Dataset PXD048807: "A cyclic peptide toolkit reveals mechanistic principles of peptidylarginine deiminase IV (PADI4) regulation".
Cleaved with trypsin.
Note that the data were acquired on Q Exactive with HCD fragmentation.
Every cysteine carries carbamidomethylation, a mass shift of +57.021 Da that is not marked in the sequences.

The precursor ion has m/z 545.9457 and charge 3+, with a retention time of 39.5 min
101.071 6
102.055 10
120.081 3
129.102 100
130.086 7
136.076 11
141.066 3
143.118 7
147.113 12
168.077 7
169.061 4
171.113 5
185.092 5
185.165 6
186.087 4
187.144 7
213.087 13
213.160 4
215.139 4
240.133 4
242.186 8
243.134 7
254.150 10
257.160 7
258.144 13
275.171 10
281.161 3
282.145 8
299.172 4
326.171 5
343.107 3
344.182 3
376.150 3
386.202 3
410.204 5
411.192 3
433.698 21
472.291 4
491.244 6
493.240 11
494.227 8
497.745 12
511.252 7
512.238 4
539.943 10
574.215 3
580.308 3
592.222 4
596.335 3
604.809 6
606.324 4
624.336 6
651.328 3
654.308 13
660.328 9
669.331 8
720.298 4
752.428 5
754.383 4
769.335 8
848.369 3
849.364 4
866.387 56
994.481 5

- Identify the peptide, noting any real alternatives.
  QGLETLKPDYSEQK
Match confidence: 0.99
Also possible: nothing close

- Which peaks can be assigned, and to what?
  101.07 → a1
102.06 → imm E
129.10 → y1-H2O
130.09 → y1-NH3
136.08 → imm Y
143.12 → internal-GL-CO
147.11 → y1
168.08 → b2-H2O
169.06 → b2-NH3
171.11 → internal-GL
185.09 → internal-PD-CO
186.09 → b2
187.14 → internal-TL-CO
213.09 → internal-PD
215.14 → internal-TL
242.19 → internal-LK
243.13 → internal-LE
257.16 → y2-H2O
258.14 → y2-NH3
275.17 → y2
281.16 → b3-H2O
282.15 → b3-NH3
299.17 → b3
326.17 → internal-LET-H2O
344.18 → internal-LET
376.15 → internal-PDY
386.20 → y3-H2O
410.20 → b4-H2O
433.70 → y7++
491.24 → y4
497.75 → y8++
511.25 → b5-H2O
512.24 → b5-NH3
539.94 → prec-H2O+++
592.22 → internal-PDYSE
604.81 → y10++
624.34 → b6-H2O
654.31 → y5
660.33 → y11-H2O++
669.33 → y11++
752.43 → b7-H2O
754.38 → y13++
769.34 → y6
848.37 → y7-H2O
849.36 → y7-NH3
866.39 → y7
994.48 → y8

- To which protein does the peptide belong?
  FMR1-interacting protein NUFIP2 (Nufip2, Q5F2E7), residues 256 to 269.

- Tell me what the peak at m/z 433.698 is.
  m/z 433.698: y7++, the last 7 residues (PDYSEQK), charge 2+.